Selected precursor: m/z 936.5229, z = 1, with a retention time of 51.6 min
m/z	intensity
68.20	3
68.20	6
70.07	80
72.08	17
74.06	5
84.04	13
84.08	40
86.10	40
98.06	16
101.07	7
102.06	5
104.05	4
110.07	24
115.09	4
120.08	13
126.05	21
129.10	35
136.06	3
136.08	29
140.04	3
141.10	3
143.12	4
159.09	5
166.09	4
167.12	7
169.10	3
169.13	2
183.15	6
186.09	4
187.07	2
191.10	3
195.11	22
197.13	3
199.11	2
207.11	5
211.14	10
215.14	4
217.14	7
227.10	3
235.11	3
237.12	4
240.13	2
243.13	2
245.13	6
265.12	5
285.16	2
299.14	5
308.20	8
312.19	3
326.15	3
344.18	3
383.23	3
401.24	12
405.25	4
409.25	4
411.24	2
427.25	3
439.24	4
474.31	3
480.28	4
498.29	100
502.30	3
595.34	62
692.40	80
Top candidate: MLPPPPLTA (almost certain)
Formula: C44H73N9O11S; Share of listed intensity explained: 61%; Cleavages seen: 5 of 8; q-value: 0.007; Protein match: DNA ligase 1 (LIG1, P18858); Organism: Homo sapiens; Precursor neutral mass: 935.516 Da; Order not fixed by the main ion series: M1-L2, P6-L7, T8-A9
Peaks accounted for: 498.29 is y5 | 70.07 is imm(P) | 692.40 is y7 | 595.34 is y6 | 86.10 is imm(L/I) | 195.11 is int PP | 401.24 is y4 | 211.14 is int LP | 308.20 is int LPP | 167.12 is int PP-CO | 217.14 is a2 | 183.15 is int LP-CO | 245.13 is b2 | 74.06 is imm(T) | 104.05 is imm(M) | 405.25 is int LPPP | 480.28 is y5-H2O | 409.25 is int PPLT | 439.24 is b4 | 215.14 is int LT | 191.10 is y2 | 312.19 is int PLT | 383.23 is y4-H2O | 197.13 is int LT-H2O | 502.30 is int PPPPL | 411.24 is a4

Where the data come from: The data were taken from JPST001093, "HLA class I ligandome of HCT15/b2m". This one is from Homo sapiens. Measurement was carried out with no protease digestion. MS/MS acquired on Q Exactive.